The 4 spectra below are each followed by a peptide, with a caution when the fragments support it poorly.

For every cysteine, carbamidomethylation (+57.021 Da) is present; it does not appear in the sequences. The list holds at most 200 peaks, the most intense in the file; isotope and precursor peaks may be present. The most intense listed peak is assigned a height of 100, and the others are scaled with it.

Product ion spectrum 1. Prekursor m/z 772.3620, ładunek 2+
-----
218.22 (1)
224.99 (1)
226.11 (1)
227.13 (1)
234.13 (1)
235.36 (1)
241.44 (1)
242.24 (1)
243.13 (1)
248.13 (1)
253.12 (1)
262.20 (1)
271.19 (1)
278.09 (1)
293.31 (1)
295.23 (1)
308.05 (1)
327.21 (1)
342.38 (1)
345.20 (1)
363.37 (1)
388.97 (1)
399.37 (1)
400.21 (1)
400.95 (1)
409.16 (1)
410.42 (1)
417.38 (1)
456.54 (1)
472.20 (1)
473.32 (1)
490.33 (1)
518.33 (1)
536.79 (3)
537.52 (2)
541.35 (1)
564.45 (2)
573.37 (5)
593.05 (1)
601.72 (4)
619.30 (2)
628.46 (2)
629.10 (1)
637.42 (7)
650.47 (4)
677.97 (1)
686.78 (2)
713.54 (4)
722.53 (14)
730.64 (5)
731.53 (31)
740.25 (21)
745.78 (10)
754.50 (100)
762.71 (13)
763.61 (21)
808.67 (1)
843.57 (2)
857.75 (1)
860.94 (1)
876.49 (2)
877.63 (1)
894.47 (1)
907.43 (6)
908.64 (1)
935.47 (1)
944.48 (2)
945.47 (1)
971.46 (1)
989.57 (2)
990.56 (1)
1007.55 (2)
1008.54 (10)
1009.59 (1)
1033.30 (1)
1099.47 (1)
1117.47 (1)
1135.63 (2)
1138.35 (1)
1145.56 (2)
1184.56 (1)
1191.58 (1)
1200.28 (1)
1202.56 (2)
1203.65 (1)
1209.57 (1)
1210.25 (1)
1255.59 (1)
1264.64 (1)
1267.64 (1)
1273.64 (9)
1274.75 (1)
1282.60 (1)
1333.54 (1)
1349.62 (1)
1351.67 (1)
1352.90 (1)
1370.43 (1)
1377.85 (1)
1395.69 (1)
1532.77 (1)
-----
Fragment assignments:
mz,ion
650.47,y5
907.43,y7 +QE
637.42,b7
619.30,b7-H2O
763.61,p-H2O^2
Putative peptide: [-17.0265]-QLSPNGGQEDTRMK 60%; else other 40%
Measured neutral mass: 1542.709 Da

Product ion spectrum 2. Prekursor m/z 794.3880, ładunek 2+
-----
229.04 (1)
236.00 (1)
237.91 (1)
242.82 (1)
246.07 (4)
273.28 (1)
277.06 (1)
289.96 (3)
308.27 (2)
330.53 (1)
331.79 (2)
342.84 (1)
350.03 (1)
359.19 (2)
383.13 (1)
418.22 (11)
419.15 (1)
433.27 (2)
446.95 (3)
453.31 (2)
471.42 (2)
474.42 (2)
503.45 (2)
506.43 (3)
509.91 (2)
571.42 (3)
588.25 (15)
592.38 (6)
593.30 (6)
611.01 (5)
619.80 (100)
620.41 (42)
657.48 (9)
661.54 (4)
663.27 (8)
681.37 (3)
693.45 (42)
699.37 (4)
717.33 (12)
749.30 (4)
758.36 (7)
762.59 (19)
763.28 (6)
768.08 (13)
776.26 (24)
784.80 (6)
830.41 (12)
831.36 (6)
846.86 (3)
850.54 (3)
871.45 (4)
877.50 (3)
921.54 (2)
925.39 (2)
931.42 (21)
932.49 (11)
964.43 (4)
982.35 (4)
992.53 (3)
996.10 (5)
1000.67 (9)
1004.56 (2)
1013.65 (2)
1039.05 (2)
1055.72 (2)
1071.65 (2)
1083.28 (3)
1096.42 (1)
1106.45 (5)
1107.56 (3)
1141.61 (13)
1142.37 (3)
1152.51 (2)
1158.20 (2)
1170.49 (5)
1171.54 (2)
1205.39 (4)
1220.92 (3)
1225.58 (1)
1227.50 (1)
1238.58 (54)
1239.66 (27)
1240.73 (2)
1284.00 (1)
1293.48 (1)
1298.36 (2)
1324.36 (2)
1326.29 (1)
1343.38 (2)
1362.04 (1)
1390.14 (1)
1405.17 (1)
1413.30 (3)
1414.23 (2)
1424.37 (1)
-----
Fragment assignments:
mz,ion
474.42,y4
830.41,y7 +EVQ
693.45,y12^2
758.36,b7
1152.51,y10-NH3
831.36,y7+i
Putative peptide: MASELEPEVQAIDR 90%
Error: +0.3 ppm; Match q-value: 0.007; Measured neutral mass: 1586.761 Da; Residues whose order the peaks leave open: M1-A2, S3-P7, E8-Q10, A11-R14

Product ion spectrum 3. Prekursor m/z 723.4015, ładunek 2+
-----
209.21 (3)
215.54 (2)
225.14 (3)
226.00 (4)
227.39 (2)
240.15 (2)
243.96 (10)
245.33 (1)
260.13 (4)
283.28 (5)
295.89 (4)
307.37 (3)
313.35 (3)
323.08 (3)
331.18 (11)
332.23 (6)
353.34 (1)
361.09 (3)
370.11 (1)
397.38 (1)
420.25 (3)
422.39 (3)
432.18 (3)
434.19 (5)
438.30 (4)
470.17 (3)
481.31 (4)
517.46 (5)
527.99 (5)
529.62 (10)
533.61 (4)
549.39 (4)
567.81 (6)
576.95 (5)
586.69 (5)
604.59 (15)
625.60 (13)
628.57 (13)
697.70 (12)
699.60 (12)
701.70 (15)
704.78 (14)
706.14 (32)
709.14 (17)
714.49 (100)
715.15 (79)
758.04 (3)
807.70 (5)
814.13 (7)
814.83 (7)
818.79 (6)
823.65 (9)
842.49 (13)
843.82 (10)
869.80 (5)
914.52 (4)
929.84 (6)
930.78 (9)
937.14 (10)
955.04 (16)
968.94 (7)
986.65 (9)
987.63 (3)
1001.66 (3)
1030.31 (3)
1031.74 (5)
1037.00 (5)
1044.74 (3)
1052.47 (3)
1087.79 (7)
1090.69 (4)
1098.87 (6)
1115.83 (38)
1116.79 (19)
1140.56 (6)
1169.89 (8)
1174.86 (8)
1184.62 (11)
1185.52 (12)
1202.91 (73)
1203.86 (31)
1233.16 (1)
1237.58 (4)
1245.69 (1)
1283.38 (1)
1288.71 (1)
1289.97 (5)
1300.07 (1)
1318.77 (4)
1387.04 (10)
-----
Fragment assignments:
mz,ion
331.18,y3 +SPK
517.46,y5 +GE
604.59,y6 +S
1289.97,y13
628.57,b6
842.49,b8 +TI
929.84,b9 +S
986.65,b10 +G
1115.83,b11 +E
1202.91,b12 +S
313.35,y3-H2O
699.60,y7-H2O
283.28,b3-H2O
397.38,b4-NH3
1098.87,b11-NH3
1184.62,b12-H2O
1087.79,a11
1174.86,a12
714.49,p-H2O^2
987.63,b10+i
1116.79,b11+i
1203.86,b12+i
Putative peptide: RGSLTLTISGESPK 99%
Error: -0.1 ppm; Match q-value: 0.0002; Measured neutral mass: 1444.788 Da; Residues whose order the peaks leave open: G2-L6, T7-I8, P13-K14

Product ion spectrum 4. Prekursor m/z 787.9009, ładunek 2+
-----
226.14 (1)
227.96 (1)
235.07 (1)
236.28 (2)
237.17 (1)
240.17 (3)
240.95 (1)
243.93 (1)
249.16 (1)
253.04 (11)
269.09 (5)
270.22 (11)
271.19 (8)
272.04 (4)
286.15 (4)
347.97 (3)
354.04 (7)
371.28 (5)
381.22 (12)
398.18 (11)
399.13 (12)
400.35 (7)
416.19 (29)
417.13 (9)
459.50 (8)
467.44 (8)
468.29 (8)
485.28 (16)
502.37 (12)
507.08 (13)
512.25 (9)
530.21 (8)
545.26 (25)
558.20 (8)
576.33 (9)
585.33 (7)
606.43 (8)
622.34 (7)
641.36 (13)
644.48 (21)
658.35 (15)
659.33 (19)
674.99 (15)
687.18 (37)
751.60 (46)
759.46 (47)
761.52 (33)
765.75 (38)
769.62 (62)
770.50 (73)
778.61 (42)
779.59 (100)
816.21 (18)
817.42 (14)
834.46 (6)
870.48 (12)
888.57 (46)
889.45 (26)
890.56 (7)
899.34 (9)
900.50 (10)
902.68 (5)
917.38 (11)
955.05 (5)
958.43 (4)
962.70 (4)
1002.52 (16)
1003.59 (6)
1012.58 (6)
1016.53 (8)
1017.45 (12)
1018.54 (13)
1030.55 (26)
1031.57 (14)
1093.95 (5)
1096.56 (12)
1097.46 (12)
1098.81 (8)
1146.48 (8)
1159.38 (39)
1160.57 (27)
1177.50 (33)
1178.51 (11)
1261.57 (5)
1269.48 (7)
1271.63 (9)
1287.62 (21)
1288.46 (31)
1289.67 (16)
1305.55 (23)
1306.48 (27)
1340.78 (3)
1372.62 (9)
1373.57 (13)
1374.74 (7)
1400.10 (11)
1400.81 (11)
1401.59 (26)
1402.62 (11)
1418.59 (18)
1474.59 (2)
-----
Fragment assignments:
mz,ion
416.19,y3 +QLR
545.26,y4 +E
658.35,y5 +I
759.46,y6 +T
888.57,y7 +E
1017.45,y8 +E
1177.50,y9 +C
1305.55,y10 +Q
270.22,b2 +LR
398.18,b3 +Q
558.20,b4 +C
687.18,b5 +E
816.21,b6 +E
917.38,b7 +T
1030.55,b8 +I
1159.38,b9 +E
1287.62,b10 +Q
1400.81,b11 +L
399.13,y3-NH3
641.36,y5-NH3
371.28,y6-H2O^2
870.48,y7-H2O
253.04,b2-NH3
381.22,b3-NH3
899.34,b7-H2O
1012.58,b8-H2O
1269.48,b10-H2O
530.21,a4
659.33,a5
644.48,b10^2 or y10-H2O^2
778.61,p-H2O^2
417.13,y3+i
889.45,y7+i
1031.57,b8+i
1160.57,b9+i
1178.51,y9+i
Putative peptide: LRQCEETIEQLR 99%
Error: -0.6 ppm; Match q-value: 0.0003; Measured neutral mass: 1573.787 Da; Residues whose order the peaks leave open: L1-R2

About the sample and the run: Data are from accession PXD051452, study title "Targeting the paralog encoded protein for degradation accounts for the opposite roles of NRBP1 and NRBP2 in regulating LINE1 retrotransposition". Derived from Homo sapiens. Proteins were proteolysed with trypsin. Expect fragment mass errors of up to 0.5 m/z.